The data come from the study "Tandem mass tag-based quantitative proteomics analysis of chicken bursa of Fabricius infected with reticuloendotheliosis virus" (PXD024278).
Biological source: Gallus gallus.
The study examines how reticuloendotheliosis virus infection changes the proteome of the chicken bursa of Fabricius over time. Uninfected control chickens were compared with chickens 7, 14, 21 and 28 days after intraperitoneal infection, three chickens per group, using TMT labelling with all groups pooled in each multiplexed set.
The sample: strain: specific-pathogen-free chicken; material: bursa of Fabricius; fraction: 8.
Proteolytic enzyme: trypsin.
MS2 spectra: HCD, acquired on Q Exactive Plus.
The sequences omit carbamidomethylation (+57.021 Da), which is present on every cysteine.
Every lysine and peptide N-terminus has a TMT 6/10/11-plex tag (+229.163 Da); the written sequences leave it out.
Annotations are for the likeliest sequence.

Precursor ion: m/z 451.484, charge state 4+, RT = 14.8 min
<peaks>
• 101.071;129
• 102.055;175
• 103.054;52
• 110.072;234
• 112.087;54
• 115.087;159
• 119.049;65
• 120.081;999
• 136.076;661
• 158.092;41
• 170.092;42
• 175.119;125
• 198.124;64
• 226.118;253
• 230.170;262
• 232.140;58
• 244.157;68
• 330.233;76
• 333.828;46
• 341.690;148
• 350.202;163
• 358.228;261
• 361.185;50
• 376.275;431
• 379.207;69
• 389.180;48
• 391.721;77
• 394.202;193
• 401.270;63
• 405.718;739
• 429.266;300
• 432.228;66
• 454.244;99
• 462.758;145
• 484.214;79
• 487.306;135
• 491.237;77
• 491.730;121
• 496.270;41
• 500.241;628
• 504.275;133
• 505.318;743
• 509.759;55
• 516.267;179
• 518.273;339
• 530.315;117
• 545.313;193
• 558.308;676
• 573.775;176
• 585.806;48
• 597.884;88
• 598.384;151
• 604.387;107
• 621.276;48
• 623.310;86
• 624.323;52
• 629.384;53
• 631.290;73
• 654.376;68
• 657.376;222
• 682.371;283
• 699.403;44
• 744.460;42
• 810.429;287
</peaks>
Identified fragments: [(175.119, "y1 +R"), (232.140, "y2 +G"), (379.207, "y3 +F"), (516.267, "y4 +H"), (631.290, "y5 +D"), (394.202, "y6^2 +R"), (500.241, "y8^2 +PD"), (333.828, "y8^3"), (573.775, "y9^2 +F"), (623.310, "y10^2 +V"), (358.228, "b1 +Q"), (429.266, "b2 +A"), (558.308, "b3 +E"), (657.376, "b4 +V"), (158.092, "y1-NH3"), (491.237, "y8-H2O^2"), (491.730, "y8-NH3^2"), (330.233, "a1"), (401.270, "a2"), (530.315, "a3"), (629.384, "a4"), (484.214, "PDRD internal"), (621.276, "PDRDH internal"), (101.071, "imm. Q"), (102.055, "imm. E"), (110.072, "imm. H"), (112.087, "imm. R-NH3"), (120.081, "imm. F"), (230.170, "cleaved tag")]
Proposed sequence: QAEVFPDRDHFGR
P(correct): 99%
Modifications: only the fixed ones; Molecular formula: C77[13C]4H120N23[15N]O23; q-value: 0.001; Source protein: Methylcrotonoyl-CoA carboxylase beta chain, mitochondrial (MCCC2, F1P531); Position in protein: 178-190; Precursor neutral mass: 1801.907 Da